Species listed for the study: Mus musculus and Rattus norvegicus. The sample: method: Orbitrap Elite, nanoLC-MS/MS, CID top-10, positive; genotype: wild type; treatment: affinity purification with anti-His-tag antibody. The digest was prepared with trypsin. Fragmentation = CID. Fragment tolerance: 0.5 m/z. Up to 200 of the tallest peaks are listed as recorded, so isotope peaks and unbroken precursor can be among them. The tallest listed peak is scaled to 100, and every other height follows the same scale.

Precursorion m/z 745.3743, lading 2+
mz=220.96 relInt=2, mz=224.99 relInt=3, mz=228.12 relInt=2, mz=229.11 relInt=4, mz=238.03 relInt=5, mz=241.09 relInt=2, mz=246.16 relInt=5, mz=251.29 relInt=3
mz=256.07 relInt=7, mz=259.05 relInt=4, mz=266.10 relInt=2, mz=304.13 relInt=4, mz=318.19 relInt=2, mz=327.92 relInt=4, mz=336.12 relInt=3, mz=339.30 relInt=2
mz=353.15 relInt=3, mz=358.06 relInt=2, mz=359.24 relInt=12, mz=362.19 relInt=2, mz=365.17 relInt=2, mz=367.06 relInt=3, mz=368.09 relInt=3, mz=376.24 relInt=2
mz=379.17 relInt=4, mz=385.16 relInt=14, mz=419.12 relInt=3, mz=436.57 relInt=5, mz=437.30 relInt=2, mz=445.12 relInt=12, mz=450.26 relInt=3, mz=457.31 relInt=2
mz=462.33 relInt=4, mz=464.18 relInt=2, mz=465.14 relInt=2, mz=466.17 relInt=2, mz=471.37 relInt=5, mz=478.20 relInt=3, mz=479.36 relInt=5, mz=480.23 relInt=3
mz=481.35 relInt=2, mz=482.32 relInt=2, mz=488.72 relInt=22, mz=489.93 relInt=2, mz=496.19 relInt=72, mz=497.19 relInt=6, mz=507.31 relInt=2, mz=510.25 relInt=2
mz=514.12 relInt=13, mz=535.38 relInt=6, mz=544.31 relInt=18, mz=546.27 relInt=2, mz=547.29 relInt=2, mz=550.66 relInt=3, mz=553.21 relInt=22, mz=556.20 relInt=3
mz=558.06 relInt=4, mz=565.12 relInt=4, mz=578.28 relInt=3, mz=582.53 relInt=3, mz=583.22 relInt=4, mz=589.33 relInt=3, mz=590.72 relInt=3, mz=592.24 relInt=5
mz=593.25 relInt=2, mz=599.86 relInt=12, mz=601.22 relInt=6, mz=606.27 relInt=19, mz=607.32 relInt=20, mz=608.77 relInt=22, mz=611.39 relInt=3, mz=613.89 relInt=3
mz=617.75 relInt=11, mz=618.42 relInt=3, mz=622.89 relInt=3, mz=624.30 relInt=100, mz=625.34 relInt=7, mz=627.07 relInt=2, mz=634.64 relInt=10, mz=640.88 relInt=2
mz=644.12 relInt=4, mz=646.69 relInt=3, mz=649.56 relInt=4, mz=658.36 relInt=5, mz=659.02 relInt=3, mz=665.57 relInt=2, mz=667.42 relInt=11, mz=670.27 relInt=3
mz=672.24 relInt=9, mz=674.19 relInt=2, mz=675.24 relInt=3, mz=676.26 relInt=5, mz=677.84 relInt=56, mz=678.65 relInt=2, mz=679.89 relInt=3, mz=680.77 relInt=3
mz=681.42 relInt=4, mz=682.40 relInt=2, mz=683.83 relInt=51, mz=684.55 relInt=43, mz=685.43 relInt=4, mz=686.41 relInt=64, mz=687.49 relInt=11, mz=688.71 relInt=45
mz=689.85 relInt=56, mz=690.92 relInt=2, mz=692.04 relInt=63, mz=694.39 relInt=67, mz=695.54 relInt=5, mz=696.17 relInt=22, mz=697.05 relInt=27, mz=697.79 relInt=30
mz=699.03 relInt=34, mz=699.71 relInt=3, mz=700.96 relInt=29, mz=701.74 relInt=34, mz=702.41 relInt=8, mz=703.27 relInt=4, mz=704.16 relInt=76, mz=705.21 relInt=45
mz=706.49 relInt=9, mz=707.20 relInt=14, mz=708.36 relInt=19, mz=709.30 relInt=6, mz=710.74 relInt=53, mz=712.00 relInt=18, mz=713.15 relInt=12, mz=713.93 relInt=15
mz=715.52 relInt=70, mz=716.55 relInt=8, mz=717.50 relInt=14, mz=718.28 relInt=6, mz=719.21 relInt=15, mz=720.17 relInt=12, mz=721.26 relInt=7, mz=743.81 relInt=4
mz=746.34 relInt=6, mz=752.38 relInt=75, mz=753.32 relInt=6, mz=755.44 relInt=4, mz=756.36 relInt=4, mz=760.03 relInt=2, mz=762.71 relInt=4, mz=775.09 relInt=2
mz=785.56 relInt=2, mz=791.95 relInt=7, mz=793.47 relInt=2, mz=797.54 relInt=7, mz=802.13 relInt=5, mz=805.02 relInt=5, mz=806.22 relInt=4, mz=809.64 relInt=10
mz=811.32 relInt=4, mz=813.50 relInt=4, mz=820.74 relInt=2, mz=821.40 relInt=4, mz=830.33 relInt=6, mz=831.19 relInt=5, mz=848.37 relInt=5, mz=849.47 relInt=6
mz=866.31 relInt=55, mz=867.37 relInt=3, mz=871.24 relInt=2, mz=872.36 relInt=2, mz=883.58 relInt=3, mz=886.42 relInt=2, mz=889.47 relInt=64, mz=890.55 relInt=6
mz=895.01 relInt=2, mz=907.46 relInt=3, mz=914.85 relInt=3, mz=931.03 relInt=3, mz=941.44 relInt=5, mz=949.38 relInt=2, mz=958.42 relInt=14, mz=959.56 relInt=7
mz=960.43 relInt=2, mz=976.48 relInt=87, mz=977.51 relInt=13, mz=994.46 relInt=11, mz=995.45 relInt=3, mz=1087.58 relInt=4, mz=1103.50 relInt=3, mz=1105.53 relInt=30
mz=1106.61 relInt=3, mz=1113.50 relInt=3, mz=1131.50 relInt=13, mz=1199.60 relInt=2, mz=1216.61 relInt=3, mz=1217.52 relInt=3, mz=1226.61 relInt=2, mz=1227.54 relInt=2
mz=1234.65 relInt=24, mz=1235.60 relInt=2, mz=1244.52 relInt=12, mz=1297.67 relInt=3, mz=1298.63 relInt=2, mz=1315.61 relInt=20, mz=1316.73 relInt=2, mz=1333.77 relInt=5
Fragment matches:
mz,ion
246.16,y2 +AR
359.24,y3 +L
624.30,y5 +QH
752.38,y6 +K
889.47,y7 +H
445.12,y7(2+)
976.48,y8 +S
1105.53,y9 +E
553.21,y9(2+)
1234.65,y10 +E
617.75,y10(2+)
667.42,y11(2+) +V
256.07,b2 +(fo)-QV
385.16,b3 +E
514.12,b4 +E
601.22,b5 +S
866.31,b7 +HK
994.46,b8 +Q
1131.50,b9 +H
1244.52,b10 +L
1315.61,b11 +A
229.11,y2-NH3
478.20,y4-H2O
606.27,y5-H2O
607.32,y5-NH3
608.77,y10-H2O(2+)
238.03,b2-H2O
367.06,b3-H2O
583.22,b5-H2O
848.37,b7-H2O
1113.50,b9-H2O
1226.61,b10-H2O
488.72,y8(2+) or b8-H2O(2+)
496.19,y4 or b4-H2O
625.34,y5 isotope
753.32,y6 isotope
867.37,b7 isotope
890.55,y7 isotope
977.51,y8 isotope
995.45,b8 isotope
1106.61,y9 isotope
1235.60,y10 isotope
1316.73,b11 isotope
Ranked matches:
1) (fo)-QVEESHKQHLAR, probability 0.85
Mods: formylation on the N-terminus; Elemental formula: C62H100N22O21; Theoretical neutral mass: 1488.7433 Da; Explained intensity: 36%; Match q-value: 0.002; Observed mass: 1488.734 Da; Order taken from the database: none